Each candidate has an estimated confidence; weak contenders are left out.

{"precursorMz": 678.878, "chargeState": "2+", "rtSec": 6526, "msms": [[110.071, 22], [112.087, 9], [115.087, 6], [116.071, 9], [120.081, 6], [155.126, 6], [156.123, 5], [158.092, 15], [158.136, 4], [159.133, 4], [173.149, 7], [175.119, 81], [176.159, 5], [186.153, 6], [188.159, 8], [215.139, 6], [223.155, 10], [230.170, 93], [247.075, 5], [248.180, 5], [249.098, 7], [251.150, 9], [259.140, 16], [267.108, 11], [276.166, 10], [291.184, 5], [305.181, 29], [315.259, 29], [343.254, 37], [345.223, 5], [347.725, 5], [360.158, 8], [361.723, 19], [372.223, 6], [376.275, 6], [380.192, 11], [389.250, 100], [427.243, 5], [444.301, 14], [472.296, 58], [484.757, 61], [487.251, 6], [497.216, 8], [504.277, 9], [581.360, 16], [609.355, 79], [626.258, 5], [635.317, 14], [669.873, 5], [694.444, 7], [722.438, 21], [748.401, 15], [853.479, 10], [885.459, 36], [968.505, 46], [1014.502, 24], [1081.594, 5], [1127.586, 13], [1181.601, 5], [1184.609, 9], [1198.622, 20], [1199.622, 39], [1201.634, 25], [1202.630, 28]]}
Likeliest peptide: (tmt)-LEHIMDLTR (confident, 99%)
Chemical formula: C56[13C]4H102N15[15N]O17S | Monoisotopic mass: 1355.7434 Da | Share of listed intensity explained: 78% | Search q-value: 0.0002 | Protein match: Cytoplasmic dynein 1 heavy chain 1 (Dync1h1, Q9JHU4) | Position in protein: 2441-2449 | Taxon: Mus musculus | Precursor neutral mass: 1355.741 Da | Order not fixed by the main ion series: none
Fragment matches:
imm H: 110.071
imm R-NH3: 112.087
y1-NH3: 158.092
y1: 175.119
int LT: 215.139
int HI-CO: 223.155
whole tag: 230.170
int MD: 247.075
int EH-H2O: 249.098
int HI: 251.150
y2-NH3: 259.140
int EH: 267.108
y2: 276.166
a1: 315.259
b1: 343.254
int IMD: 360.158
b4²⁺: 361.723
y3-NH3: 372.223
int EHI: 380.192
y3: 389.250
b5²⁺: 427.243
a2: 444.301
b2: 472.296
b6²⁺: 484.757
y4-NH3: 487.251
int HIMD: 497.216
y4: 504.277
a3: 581.360
b3: 609.355
y5: 635.317
prec-H2O²⁺: 669.873
a4: 694.444
b4: 722.438
y6: 748.401
b5: 853.479
y7: 885.459
b6: 968.505
y8: 1014.502
b7: 1081.594

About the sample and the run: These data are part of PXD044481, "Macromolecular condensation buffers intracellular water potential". This sample is of Mus musculus origin. Sample conditions: material: primary lung fibroblasts; tmt channels: control, hypoosmotic, hyperosmotic, low temperature, high temperature (duplicates) mixed in one run. Cleavage enzyme: trypsin. The spectra come from Q Exactive, and fragmentation was by HCD.